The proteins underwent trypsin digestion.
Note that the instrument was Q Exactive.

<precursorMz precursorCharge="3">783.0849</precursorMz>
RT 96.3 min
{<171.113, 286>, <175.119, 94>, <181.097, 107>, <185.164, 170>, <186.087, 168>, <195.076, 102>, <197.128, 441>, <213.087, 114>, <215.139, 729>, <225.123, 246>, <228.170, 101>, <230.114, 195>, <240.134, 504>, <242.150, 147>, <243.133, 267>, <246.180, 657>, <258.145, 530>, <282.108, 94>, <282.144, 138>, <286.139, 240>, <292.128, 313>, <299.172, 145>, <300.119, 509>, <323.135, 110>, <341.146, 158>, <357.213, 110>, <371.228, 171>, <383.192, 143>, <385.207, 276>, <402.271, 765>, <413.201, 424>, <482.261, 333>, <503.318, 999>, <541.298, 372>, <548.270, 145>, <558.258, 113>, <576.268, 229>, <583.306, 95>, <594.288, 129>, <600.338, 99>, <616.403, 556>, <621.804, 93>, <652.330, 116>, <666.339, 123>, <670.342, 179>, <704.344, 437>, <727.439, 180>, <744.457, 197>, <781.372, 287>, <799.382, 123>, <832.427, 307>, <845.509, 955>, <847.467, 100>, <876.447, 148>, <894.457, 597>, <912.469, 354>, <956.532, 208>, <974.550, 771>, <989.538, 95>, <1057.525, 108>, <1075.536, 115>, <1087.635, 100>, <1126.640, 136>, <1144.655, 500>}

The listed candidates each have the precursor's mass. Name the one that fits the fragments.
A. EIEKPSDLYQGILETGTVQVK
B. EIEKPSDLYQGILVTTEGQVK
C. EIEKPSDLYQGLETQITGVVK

Answer: C, EIEKPSDLYQGLETQITGVVK. Matched fragment ions of the b and y series: 8 for A, 9 for B and 13 for C.

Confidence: high, 99%
Fragment matches:
171.113	int GL
186.087	int QG
215.139	a2+
225.123	b2-H2O+
228.170	y2-H2O+
230.114	int TQ
240.134	int EK-H2O
242.150	int QI
243.133	b2+
246.180	y2+
258.145	int EK
282.108	int PSD-H2O
292.128	int YQ
299.172	int QGL
300.119	int PSD
357.213	int TGVV
371.228	int IEK
402.271	y4+
413.201	int PSDL
482.261	b4-H2O+
503.318	y5+
576.268	int PSDLY
616.403	y6+
621.804	b11-H2O++
666.339	b6-H2O+
727.439	y7-NH3+
744.457	y7+
781.372	b7-H2O+
799.382	b7+
845.509	y8+
894.457	b8-H2O+
912.469	b8+
956.532	y9-H2O+
974.550	y9+
1057.525	b9-H2O+
1075.536	b9+
1087.635	y10+
1126.640	y11-H2O+
1144.655	y11+